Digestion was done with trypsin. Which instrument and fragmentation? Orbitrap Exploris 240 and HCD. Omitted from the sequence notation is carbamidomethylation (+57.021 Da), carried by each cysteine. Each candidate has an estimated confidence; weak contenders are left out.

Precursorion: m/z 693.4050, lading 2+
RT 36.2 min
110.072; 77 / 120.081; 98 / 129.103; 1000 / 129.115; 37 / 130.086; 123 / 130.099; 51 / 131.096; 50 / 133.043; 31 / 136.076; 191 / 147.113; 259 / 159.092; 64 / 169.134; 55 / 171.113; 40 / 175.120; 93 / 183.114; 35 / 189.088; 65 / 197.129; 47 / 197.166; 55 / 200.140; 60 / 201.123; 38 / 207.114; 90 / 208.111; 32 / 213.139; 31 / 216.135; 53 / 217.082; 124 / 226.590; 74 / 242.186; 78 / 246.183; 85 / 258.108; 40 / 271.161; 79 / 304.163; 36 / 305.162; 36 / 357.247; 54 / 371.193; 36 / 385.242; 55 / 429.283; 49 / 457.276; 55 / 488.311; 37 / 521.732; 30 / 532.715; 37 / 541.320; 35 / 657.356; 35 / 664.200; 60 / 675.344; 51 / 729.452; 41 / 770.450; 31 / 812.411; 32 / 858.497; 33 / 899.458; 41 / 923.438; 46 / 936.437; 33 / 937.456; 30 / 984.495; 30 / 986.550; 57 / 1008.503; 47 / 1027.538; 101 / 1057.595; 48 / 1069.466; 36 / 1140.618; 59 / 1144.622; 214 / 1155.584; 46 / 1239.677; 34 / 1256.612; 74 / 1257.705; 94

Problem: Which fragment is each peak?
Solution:
  129.103 y_1-H2O
  147.113 y_1
  1144.622 y_10
  130.086 y_1-NH3
  1027.538 b_9
  1257.705 y_11
  246.183 y_2
  242.186 b_2
  1140.618 b_10
  986.550 y_8
  1057.595 y_9
  729.452 y_6
  488.311 y_4
  371.193 QEL internal
  657.356 b_6
  1239.677 b_11
  858.497 y_7
  770.450 b_7

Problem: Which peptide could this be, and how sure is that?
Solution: KLSAQELQELVK, 99%